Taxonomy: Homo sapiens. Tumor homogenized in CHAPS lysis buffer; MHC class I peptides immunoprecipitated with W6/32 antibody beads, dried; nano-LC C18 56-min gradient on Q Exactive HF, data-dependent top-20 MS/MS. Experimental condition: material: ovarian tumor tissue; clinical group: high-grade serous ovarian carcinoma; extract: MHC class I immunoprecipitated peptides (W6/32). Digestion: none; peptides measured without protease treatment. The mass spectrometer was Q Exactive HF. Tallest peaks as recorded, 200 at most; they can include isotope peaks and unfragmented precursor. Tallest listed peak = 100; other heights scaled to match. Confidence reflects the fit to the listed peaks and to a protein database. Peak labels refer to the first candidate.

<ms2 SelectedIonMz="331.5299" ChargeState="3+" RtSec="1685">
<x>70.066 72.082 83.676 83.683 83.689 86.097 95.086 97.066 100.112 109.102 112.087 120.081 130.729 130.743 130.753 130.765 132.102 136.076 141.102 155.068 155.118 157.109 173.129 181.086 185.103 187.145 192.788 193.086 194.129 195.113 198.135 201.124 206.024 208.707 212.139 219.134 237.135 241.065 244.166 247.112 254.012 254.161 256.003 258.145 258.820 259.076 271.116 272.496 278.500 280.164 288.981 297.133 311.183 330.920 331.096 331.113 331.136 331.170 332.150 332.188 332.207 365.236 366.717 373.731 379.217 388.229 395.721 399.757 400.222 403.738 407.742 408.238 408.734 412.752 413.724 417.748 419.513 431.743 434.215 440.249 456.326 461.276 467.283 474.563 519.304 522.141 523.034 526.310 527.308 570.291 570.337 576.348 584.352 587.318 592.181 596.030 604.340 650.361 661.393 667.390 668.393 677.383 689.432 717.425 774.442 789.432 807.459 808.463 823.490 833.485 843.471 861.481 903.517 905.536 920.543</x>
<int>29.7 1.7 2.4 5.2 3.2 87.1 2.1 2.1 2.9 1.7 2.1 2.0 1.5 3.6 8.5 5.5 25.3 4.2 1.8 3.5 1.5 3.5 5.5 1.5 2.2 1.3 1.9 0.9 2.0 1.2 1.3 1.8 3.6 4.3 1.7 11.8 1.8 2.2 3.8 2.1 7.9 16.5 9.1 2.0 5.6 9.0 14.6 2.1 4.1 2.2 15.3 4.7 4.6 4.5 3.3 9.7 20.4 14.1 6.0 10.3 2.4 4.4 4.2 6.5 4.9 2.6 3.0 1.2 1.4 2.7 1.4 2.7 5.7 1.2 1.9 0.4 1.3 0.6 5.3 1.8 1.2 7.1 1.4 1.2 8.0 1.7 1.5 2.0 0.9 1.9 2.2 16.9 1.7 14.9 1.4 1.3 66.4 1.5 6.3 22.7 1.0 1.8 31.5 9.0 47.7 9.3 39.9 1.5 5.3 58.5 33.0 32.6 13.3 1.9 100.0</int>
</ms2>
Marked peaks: 132.102 is y1+ +L; 219.134 is y2+ +S; 195.113 is y6+++; 254.161 is b2+ +RP; 467.283 is b4+ +RG; 604.340 is b5+ +H; 717.425 is b6+ +L; 774.442 is b7+ +G; 861.481 is b8+ +S; 201.124 is y2-H2O+; 258.145 is y3-H2O+; 237.135 is b2-NH3+; 587.318 is b5-NH3+; 379.217 is b7-NH3++; 843.471 is b8-H2O+; 576.348 is a5+; 689.432 is a6+; 833.485 is a8+; 311.183 is internal PRG; 70.066 is immonium P; 86.097 is immonium L/I; 112.087 is immonium R-NH3
Rank 1: RPRGHLGSL, 0.99
Chemical formula: C42H73N17O11
Monoisotopic mass: 991.5675 Da
Error: +0.3 ppm
Protein match: Telomerase protein component 1 (TEP1, Q99973)
Protein positions: 1917-1925
Organism: Homo sapiens
Observed mass: 991.568 Da
Order not fixed by the main ion series: R1-P2